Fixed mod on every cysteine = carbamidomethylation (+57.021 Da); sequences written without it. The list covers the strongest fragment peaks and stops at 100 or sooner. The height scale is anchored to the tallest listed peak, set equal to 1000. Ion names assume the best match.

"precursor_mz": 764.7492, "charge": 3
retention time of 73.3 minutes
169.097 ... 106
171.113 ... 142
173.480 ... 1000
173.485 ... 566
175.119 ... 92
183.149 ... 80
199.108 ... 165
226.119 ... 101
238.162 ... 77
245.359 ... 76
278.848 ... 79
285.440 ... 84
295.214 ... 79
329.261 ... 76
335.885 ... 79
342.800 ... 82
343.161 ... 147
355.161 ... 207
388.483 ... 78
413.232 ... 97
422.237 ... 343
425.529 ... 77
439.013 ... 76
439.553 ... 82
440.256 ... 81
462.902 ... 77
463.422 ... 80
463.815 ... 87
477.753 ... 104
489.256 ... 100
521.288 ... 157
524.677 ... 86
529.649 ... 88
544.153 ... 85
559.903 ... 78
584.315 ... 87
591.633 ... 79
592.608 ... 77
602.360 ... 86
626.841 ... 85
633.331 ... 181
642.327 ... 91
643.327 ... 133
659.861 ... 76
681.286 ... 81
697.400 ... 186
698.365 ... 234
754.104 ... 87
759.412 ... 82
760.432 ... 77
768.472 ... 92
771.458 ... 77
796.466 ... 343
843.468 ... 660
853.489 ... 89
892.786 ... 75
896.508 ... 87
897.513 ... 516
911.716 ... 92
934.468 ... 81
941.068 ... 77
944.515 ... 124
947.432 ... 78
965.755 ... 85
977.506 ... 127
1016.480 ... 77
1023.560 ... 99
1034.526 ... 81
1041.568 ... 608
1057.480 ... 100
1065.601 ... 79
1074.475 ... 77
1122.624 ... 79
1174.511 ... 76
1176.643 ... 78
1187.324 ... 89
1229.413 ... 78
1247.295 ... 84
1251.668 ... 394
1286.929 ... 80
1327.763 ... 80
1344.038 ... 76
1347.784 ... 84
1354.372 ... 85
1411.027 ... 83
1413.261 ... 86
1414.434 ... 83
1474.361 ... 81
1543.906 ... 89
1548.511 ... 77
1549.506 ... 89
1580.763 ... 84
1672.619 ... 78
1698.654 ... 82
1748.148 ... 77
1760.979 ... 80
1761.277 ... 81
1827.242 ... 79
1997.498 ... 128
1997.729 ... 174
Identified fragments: 175.119 (y1), 633.331 (y7), 843.468 (y9), 422.237 (y9++), 944.515 (y10), 1041.568 (y11), 521.288 (y11++), 698.365 (y15++), 584.315 (b5), 697.400 (b6), 796.466 (b7), 897.513 (b8), 1065.601 (b10), 1122.624 (b11), 1251.668 (b12), 413.232 (y9-H2O++), 1023.560 (y11-H2O), 440.256 (b8-H2O++), 768.472 (a7), 226.119 (internal PAG), 355.161 (internal PAGE)
Peptide call: LRNEAIVTPAGEPTPLTAASGAR
Est. probability: 99%
Modified residues: none | Formula: C98H166N30O33 | Calculated mass: 2291.2234 Da | Precursor error: +1.1 ppm | Intensity explained: 36% | Source protein: 3,4-dihydroxy-2-butanone-4-phosphate synthase (CHLRE_14g620350v5, A0A2K3CXZ7) | Precursor neutral mass: 2291.226 Da | Residues whose order the peaks leave open: L1-A5, P9-A10, P15-L16, T17-A22
Likely co-fragmented peptide: AAAEVMDGEGAANAGPDYSIVQR, charge 3, m/z 764.69; its peaks: 343.161 (b4), 602.360 (y5), 977.506 (y8), 1034.526 (y9)

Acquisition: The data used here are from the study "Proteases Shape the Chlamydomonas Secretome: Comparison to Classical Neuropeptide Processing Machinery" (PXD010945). The origin of the sample is Chlamydomonas reinhardtii. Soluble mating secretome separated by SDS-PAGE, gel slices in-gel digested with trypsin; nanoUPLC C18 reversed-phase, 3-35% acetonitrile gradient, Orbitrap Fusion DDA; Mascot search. Experimental condition: material: soluble secretome of mating gametes; extract: SDS-PAGE gel slice, tryptic digest. The proteins were cleaved with trypsin. These are HCD spectra acquired on Orbitrap Fusion.